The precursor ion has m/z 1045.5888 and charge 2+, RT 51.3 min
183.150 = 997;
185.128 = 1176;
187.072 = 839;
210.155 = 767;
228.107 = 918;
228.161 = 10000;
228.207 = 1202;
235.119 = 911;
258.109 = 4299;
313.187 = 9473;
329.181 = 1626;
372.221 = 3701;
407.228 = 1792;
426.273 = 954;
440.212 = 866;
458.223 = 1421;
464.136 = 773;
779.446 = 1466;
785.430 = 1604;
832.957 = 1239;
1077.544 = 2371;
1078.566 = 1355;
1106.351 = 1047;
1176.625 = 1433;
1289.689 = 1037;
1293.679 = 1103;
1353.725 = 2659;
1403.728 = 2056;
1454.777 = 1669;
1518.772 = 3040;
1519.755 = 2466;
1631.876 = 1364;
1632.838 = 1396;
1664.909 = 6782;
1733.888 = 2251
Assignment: IAQLPLTGSMSIVFFLPQK [90%]
Molecular formula: C99H160N22O25S
Calculated monoisotopic mass: 2089.1646 Da
Share of listed intensity explained: 37%
Bonds covered: 7 of 18
Observed mass: 2089.163 Da
Residues whose order the peaks leave open: I1-A2, P5-L6, G8-V13, F14-L16, P17-K19
Peak identities: [(313.187, "b3"), (1664.909, "y15"), (372.221, "y3"), (1353.725, "y12"), (1454.777, "y13"), (779.446, "y6"), (832.957, "y15(2+)"), (185.128, "b2"), (426.273, "b4")]
Further peaks fit a co-eluting peptide: ADAVTLDGGLVYEAGLHPYK, 2+, precursor 1045.03. Ions: b2 187.072, b3 258.109, y3 407.228, b5 458.223, y7 785.430, y11 1289.689, y13 1403.728

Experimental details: Species of origin: Equus caballus. Sample conditions: material: spermatozoa (semen pellet). The peptides result from digestion with trypsin. Fragmentation by HCD; spectra measured on Q Exactive HF.